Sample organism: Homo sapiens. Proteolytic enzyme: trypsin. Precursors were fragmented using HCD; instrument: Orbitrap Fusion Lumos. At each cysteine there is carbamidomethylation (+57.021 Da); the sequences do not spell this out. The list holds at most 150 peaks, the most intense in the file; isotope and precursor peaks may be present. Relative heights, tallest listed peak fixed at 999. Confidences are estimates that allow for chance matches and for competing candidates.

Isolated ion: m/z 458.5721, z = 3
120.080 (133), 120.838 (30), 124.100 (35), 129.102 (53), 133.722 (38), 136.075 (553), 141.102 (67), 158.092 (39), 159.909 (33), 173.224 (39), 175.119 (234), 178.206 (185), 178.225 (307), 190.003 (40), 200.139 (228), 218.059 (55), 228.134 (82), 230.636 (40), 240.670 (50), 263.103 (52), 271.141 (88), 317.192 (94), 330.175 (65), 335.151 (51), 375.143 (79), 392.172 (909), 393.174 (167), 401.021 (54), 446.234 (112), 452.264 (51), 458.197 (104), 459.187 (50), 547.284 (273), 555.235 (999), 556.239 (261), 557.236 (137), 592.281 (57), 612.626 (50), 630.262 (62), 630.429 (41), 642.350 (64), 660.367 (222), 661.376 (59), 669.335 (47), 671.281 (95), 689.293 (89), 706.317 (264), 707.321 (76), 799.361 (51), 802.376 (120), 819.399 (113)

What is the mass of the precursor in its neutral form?
A neutral mass of 1372.694 Da follows from (m/z − 1.00728) × 3.

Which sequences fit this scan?
NIDEK[GG]LTEAAR
How sure: high, 99%

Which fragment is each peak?
175.119 = y1 +R | 317.192 = y3 +AA | 446.234 = y4 +E | 547.284 = y5 +T | 660.367 = y6 +L | 228.134 = b2 +NI | 158.092 = y1-NH3 | 642.350 = y6-H2O | 200.139 = a2 | 661.376 = y6 iso1